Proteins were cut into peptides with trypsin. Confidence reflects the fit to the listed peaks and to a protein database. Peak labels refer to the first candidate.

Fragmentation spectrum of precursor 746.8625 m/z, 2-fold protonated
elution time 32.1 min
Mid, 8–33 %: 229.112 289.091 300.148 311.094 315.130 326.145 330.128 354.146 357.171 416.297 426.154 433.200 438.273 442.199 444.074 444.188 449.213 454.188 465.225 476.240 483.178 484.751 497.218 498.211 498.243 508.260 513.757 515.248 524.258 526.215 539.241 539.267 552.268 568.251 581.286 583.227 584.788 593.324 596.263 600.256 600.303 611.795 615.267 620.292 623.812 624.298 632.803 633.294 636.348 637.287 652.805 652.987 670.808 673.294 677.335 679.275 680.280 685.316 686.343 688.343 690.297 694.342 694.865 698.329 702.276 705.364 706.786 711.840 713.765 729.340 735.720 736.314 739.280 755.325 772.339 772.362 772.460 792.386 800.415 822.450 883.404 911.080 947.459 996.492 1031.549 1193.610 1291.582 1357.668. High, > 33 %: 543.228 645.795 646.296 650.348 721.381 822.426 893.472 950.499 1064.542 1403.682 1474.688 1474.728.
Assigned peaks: 465.23: y4, 593.32: y5 +K, 650.35: y6 +G, 721.38: y7 +A, 822.43: y8 +T, 893.47: y9 +A, 950.50: y10 +G, 1064.54: y11 +N, 632.80: y13²⁺ +AE, 229.11: b2 +VE, 300.15: b3 +A, 543.23: b5 +EN, 600.26: b6 +G, 772.34: b8 +AT, 645.80: b13²⁺, 1403.68: b14 +L, 524.26: y11-NH3²⁺, 623.81: y13-H2O²⁺, 624.30: y13-NH3²⁺, 526.22: b5-NH3, 583.23: b6-NH3, 755.33: b8-NH3, 637.29: b13-NH3²⁺, 315.13: internal AEN, 330.13: internal EAE, 646.30: b13²⁺ iso1
Top candidate: VEAENGATAGKFDLA - almost certain, 99%
PTMs: none
Monoisotopic mass: 1491.7205 Da
Neutral mass: 1491.710 Da
Cleavage: one end was not made by the enzyme
Order not shown by the fragments: V1-E2, F12-D13